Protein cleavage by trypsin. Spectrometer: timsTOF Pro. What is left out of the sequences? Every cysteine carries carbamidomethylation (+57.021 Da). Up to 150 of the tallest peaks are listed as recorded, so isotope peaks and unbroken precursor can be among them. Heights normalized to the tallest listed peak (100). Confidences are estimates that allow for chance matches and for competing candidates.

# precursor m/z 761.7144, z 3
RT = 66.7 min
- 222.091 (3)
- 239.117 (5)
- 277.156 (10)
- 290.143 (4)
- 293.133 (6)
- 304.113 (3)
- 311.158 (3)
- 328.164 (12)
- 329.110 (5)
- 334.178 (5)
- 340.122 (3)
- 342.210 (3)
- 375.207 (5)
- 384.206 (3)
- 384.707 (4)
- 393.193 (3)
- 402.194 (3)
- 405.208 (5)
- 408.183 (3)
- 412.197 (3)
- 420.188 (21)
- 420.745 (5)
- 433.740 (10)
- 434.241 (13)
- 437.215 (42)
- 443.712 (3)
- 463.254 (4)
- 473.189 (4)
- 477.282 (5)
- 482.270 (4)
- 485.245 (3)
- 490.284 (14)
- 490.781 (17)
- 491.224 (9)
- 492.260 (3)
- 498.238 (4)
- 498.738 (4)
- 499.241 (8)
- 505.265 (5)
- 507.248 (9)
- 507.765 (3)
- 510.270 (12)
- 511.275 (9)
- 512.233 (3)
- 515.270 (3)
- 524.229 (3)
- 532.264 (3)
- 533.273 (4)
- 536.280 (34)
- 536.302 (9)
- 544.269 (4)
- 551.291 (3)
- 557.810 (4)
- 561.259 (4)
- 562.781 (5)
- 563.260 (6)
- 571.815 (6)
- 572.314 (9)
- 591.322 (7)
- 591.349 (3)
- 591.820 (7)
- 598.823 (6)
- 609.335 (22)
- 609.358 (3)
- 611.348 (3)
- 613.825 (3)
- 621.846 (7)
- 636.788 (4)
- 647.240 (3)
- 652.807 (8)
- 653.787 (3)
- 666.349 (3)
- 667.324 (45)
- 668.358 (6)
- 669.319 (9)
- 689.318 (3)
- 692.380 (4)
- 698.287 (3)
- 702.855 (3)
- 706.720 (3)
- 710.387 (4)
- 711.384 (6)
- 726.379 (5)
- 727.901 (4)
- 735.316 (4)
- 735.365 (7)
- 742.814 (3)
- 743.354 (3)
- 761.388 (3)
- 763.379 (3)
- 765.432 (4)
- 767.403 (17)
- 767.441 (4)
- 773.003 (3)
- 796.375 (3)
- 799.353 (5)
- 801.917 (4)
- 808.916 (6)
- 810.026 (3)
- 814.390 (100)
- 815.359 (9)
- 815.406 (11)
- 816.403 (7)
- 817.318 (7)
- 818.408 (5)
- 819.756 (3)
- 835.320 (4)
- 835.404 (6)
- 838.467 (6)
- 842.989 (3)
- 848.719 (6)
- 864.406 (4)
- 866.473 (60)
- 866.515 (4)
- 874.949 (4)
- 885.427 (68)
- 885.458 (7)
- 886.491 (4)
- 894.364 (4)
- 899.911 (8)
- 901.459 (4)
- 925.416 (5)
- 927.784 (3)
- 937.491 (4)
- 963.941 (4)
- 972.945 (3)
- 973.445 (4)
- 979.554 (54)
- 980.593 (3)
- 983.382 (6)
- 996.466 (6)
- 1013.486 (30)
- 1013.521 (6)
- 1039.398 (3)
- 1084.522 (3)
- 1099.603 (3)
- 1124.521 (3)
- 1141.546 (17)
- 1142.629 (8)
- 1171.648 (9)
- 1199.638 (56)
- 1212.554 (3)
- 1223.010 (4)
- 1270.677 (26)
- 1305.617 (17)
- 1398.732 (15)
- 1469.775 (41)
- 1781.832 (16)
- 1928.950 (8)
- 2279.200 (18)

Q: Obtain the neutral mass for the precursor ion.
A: Multiplying (m/z − 1.00728) by 3 gives a neutral mass of 2282.121 Da.

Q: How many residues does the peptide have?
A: Residues: 21.

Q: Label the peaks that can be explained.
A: 290.14 -> y2 | 437.22 -> y3 | 536.28 -> y4 | 667.32 -> y5 | 814.39 -> y6 | 885.43 -> y7 | 1013.49 -> y8 | 507.25 -> y8(2+) | 1084.52 -> y9 | 1141.55 -> y10 | 652.81 -> y11(2+) | 510.27 -> b5 | 609.34 -> b6 | 710.39 -> b7 | 767.40 -> b8 | 384.21 -> b8(2+) | 866.47 -> b9 | 433.74 -> b9(2+) | 979.55 -> b10 | 490.28 -> b10(2+) | 1142.63 -> b11 | 571.82 -> b11(2+) | 1199.64 -> b12 | 1270.68 -> b13 | 1398.73 -> b14 | 1469.78 -> b15 | 808.92 -> b16(2+) | 420.19 -> y3-NH3 | 796.38 -> y6-H2O | 996.47 -> y8-NH3 | 498.24 -> y8-H2O(2+) | 498.74 -> y8-NH3(2+) | 1124.52 -> y10-NH3 | 393.19 -> b4-H2O | 492.26 -> b5-H2O | 591.32 -> b6-H2O | 692.38 -> b7-H2O | 375.21 -> b8-H2O(2+) | 726.38 -> b15-H2O(2+) | 482.27 -> a5 | 1171.65 -> a12 | 277.16 -> int(LY) | 328.16 -> int(GAQA) | 334.18 -> int(LYG) | 490.78 -> b10(2+) M+1

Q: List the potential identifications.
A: TATHVVTGVLYGAQAFMVFDR
Confidence in the match: 0.90